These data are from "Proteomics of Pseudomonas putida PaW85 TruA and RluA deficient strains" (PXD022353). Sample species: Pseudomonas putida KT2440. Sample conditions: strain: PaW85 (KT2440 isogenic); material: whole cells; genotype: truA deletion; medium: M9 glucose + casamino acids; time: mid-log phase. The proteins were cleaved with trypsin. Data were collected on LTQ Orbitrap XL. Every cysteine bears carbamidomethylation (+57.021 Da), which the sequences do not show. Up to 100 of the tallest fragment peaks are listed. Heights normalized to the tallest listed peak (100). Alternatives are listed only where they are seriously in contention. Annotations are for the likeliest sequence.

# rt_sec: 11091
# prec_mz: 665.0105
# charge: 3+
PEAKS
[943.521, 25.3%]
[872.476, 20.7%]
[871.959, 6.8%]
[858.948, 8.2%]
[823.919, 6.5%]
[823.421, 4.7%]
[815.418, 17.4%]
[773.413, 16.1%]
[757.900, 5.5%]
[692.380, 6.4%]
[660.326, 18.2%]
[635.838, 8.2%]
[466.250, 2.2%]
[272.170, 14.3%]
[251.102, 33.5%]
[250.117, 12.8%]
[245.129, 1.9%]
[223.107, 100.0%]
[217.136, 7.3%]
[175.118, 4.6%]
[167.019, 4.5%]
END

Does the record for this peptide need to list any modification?
No modification to report.

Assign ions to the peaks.
ion	m/z
y1	175.118
int. ML-CO	217.136
a2	223.107
int. ML	245.129
b2	251.102
y2	272.170
y4	466.250
y12^2	635.838
y6	660.326
y13^2	692.380
y14^2	757.900
y7	773.413
y15^2	815.418
y16^2	871.959
y8	872.476
y9	943.521

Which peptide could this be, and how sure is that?
1. SYLDMLNNVAVLGHGHPR - 0.90

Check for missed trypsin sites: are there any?
None.